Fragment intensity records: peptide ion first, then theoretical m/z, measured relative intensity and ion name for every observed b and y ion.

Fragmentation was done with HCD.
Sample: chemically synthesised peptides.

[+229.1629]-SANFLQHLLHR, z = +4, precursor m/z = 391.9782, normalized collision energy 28
156.5926  20 = y2²⁺
175.1190  240 = y1
306.1874  20 = y7³⁺
312.1779  300 = y2
317.2022  390 = b1
338.2061  400 = y5²⁺
355.2102  20 = y8³⁺
388.2393  1000 = b2
393.2245  680 = y9³⁺
402.2354  170 = y6²⁺
425.2619  390 = y3
458.7774  370 = y7²⁺
502.2823  790 = b3
532.3116  210 = y8²⁺
538.3460  500 = y4
649.3507  230 = b4
675.4049  290 = y5
803.4635  90 = y6

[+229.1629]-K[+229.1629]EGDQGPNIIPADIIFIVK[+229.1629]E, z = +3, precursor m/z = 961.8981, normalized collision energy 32
358.7390  10 = b2²⁺
444.7632  170 = b4²⁺
505.3183  120 = y2
508.7925  40 = b5²⁺
537.3032  40 = b6²⁺
585.8296  30 = b7²⁺
587.4281  10 = b1
604.3867  150 = y3
642.8511  730 = b8²⁺
687.4157  20 = y10²⁺
699.3931  1000 = b9²⁺
716.4707  20 = b2
717.4708  130 = y4
755.9351  710 = b10²⁺
839.9800  10 = b12²⁺
864.5392  200 = y5
888.5191  60 = b4
897.4935  80 = b13²⁺
954.0356  40 = b14²⁺
977.6233  90 = y6
1010.5776  20 = b15²⁺
1016.5777  20 = b5
1073.5991  20 = b6
1084.1118  10 = b16²⁺
1084.6118  10 = y18²⁺
1090.7074  30 = y7
1205.7343  30 = y8
1276.7714  20 = y9
1284.6948  20 = b8
1373.8242  340 = y10
1397.7789  30 = b9
1486.9082  30 = y11
1510.8629  50 = b10

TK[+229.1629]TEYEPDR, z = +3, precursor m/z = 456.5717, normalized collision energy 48
175.1190  1000 = y1
194.1030  30 = y3²⁺
290.1459  90 = y2
387.1987  700 = y3
459.3128  490 = b2
516.2413  80 = y4
560.3605  70 = b3
679.3046  160 = y5
689.4031  30 = b4
808.3472  10 = y6
909.3948  20 = y7

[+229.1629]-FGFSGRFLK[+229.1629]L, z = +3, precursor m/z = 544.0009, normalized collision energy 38
132.1019  80 = y1
377.2386  200 = b1
434.2601  220 = b2
441.2452  510 = b6²⁺
481.8211  60 = y6²⁺
489.3598  1000 = y2
525.3371  60 = y7²⁺
571.3214  50 = b8²⁺
581.3285  460 = b3
598.8713  60 = y8²⁺
602.4438  500 = y3
627.3820  540 = y9²⁺
668.3605  260 = b4
725.3820  160 = b5
749.5123  600 = y4

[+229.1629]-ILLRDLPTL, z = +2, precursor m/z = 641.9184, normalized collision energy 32
132.1019  10 = y1
233.1496  70 = y2
330.2024  480 = y3
343.2543  240 = b1
363.2654  60 = b4²⁺
420.7789  1000 = b5²⁺
443.2864  120 = y4
456.3383  100 = b2
477.3209  260 = b6²⁺
525.8473  150 = b7²⁺
569.4224  60 = b3
576.3711  290 = b8²⁺
714.4145  30 = y6
725.5235  20 = b4
827.4985  50 = y7
840.5505  110 = b5
940.5826  240 = y8
953.6345  70 = b6

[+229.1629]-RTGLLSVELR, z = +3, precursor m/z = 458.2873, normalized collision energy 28
175.1190  230 = y1
193.6393  20 = b1²⁺
244.1631  20 = b2²⁺
272.6739  30 = b3²⁺
288.2030  990 = y2
329.2159  40 = b4²⁺
358.7187  20 = y6²⁺
385.7579  70 = b5²⁺
417.2456  80 = y3
429.2740  110 = b6²⁺
478.8082  130 = b7²⁺
516.3140  80 = y4
543.3295  1000 = b8²⁺
544.3405  610 = b3
599.8715  60 = b9²⁺
603.3461  220 = y5
716.4301  70 = y6

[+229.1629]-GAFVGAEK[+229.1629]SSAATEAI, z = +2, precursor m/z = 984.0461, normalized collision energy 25
287.1917  50 = b1
358.2288  120 = b2
505.2972  190 = b3
604.3656  280 = b4
609.8660  110 = b8²⁺
653.3820  100 = b9²⁺
661.3871  50 = b5
696.8980  70 = b10²⁺
732.4242  330 = b6
767.9351  450 = b12²⁺
818.4590  410 = b13²⁺
861.4668  140 = b7
882.9803  1000 = b14²⁺
918.4988  990 = b15²⁺
1106.6255  70 = y9
1218.7247  20 = b8
1363.7267  70 = y12

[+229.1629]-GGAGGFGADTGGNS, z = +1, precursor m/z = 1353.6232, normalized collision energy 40
220.0928  20 = y2
287.1917  540 = b1
344.2131  820 = b2
415.2502  670 = b3
472.2717  730 = b4
529.2932  1000 = b5
676.3616  420 = b6
733.3831  510 = b7
804.4202  140 = b8
919.4471  430 = b9
1020.4948  20 = b10
1077.5162  10 = b11
1134.5377  20 = b12

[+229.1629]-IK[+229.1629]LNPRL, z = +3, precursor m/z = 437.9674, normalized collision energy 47
132.1019  60 = y1
288.2030  30 = y2
343.2543  450 = b1
350.7597  1000 = b2²⁺
385.2558  350 = y3
407.3018  270 = b3²⁺
464.3232  430 = b4²⁺
485.3240  190 = y6²⁺
499.2987  220 = y4
612.3828  110 = y5

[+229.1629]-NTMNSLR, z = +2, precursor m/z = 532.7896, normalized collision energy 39
175.1190  1000 = y1
288.2030  90 = y2
344.2131  210 = b1
375.2350  60 = y3
445.2608  310 = b2
489.2780  60 = y4
576.3013  330 = b3
620.3185  90 = y5
690.3442  380 = b4
721.3661  140 = y6
777.3763  480 = b5
890.4603  150 = b6

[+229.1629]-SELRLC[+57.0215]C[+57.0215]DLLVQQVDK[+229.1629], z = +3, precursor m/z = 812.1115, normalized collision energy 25
376.2757  500 = y1
491.3027  500 = y2
632.3048  1000 = b8²⁺
745.3889  500 = b10²⁺
794.9230  1000 = b11²⁺
846.4882  500 = y5
858.9523  500 = b12²⁺
922.9816  500 = b13²⁺
1030.0293  500 = b15²⁺

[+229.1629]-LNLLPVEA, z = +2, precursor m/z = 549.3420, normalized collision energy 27
219.0975  80 = y2
318.1660  10 = y3
415.2187  310 = y4
457.2972  20 = b2
570.3813  220 = b3
683.4653  1000 = b4
780.5181  10 = b5
879.5865  280 = b6
1008.6291  10 = b7

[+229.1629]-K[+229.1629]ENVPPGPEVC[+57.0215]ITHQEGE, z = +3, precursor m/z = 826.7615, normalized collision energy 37
148.0604  40 = y1
205.0819  70 = y2
294.2177  30 = b1²⁺
358.7390  240 = b2²⁺
415.7604  1000 = b3²⁺
462.1831  40 = y4
465.2946  470 = b4²⁺
513.8210  270 = b5²⁺
562.3474  20 = b6²⁺
587.4281  90 = b1
590.8582  220 = b7²⁺
599.2420  120 = y5
639.3845  10 = b8²⁺
700.2897  50 = y6
703.9058  270 = b9²⁺
716.4707  80 = b2
753.4401  130 = b10²⁺
830.5136  390 = b3
833.4554  80 = b11²⁺
889.9974  20 = b12²⁺
929.5820  270 = b4
940.5212  30 = b13²⁺
973.4044  30 = y8
1026.6348  10 = b5
1072.4728  20 = y9
1180.7090  30 = b7
1355.5896  10 = y12
1452.6423  20 = y13
1549.6952  10 = y14